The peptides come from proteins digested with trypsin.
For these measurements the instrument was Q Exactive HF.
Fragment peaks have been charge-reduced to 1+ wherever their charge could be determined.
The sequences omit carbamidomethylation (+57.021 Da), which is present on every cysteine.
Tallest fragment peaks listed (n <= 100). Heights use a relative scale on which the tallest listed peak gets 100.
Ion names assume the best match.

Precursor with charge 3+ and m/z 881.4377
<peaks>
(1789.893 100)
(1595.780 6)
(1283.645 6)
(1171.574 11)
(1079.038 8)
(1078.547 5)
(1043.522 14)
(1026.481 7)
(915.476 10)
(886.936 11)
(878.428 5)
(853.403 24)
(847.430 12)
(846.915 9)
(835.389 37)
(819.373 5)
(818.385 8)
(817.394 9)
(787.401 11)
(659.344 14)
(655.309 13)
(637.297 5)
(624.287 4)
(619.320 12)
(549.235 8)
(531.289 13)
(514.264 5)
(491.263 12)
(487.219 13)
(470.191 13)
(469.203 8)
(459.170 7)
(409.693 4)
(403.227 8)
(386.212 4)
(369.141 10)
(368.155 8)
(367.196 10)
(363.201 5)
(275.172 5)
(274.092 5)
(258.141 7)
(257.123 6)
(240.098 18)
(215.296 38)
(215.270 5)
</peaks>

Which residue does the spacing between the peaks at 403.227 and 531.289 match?
The interval measures 128.062 and matches glutamine (Q), residue mass 128.059.

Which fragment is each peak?
- y2, 275.172
- y3, 403.227
- y4, 531.289
- y5, 659.344
- y6, 787.401
- y7, 915.476
- y8, 1043.522
- y9, 1171.574
- y13, 1595.780
- y14(2+), 846.915
- y15, 1789.893
- y19(2+), 1078.547
- b4, 487.219
- b6, 655.309
- b8, 853.403
- y2-NH3, 258.141
- y4-NH3, 514.264
- y8-NH3, 1026.481
- y15-NH3(2+), 886.936
- b2-H2O, 240.098
- b3-H2O, 368.155
- b3-NH3, 369.141
- b4-H2O, 469.203
- b4-NH3, 470.191
- b6-H2O, 637.297
- b8-H2O, 835.389
- QQ internal, 257.123
- PPPA internal, 363.201
- TPAP internal, 367.196
- PPPAQ internal, 491.263
- PPPAQQ internal, 619.320

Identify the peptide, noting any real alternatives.
QEQTPAPTPPPAQQQQQQQQQQK
ID confidence: 0.99